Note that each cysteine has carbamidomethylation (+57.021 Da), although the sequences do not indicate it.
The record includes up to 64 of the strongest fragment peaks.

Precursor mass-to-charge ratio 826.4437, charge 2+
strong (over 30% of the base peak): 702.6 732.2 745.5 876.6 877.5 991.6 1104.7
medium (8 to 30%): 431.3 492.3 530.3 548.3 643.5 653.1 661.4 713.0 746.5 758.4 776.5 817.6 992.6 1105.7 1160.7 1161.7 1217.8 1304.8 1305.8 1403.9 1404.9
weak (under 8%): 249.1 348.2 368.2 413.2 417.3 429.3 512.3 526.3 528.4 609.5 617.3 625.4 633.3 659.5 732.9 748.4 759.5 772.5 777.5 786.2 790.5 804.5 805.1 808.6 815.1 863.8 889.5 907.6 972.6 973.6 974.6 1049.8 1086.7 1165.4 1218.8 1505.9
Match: TFVSLLDMPRPFTK, high, 99%
Precursor mass error: -4.5 ppm; Share of listed intensity explained: 80%; Bond coverage: 10 of 13; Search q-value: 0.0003; Residues the ladder does not order: T1-F2, P9-R10, P11-F12
Fragment matches: 492.3 = y4, 745.5 = y6, 876.6 = y7, 991.6 = y8, 1104.7 = y9, 1217.8 = y10, 609.5 = y10++, 1304.8 = y11, 653.1 = y11++, 1403.9 = y12, 702.6 = y12++, 249.1 = b2, 348.2 = b3, 548.3 = b5, 661.4 = b6, 776.5 = b7, 907.6 = b8, 1160.7 = b10, 1404.9 = b12, 1505.9 = b13, 973.6 = y8-H2O, 1086.7 = y9-H2O, 417.3 = b4-H2O, 530.3 = b5-H2O, 643.5 = b6-H2O, 758.4 = b7-H2O, 889.5 = b8-H2O, 817.6 = p-H2O++, 746.5 = y6 isotope, 777.5 = b7 isotope, 877.5 = y7 isotope, 992.6 = y8 isotope, 1105.7 = y9 isotope, 1161.7 = b10 isotope, 1218.8 = y10 isotope, 1305.8 = y11 isotope

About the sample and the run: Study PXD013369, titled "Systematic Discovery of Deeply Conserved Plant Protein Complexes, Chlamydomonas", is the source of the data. Derived from Chlamydomonas reinhardtii. Sample conditions: run type: fraction series; strain: UTEX 2337 (cell wall-less); material: whole cells; extract: nuclear extract (CelLytic PN kit); method: size exclusion fractionation (BioSep-SEC-s4000), Orbitrap Fusion; fraction: 34. Digestion was done with trypsin. Expect fragment mass errors of up to 0.5 m/z.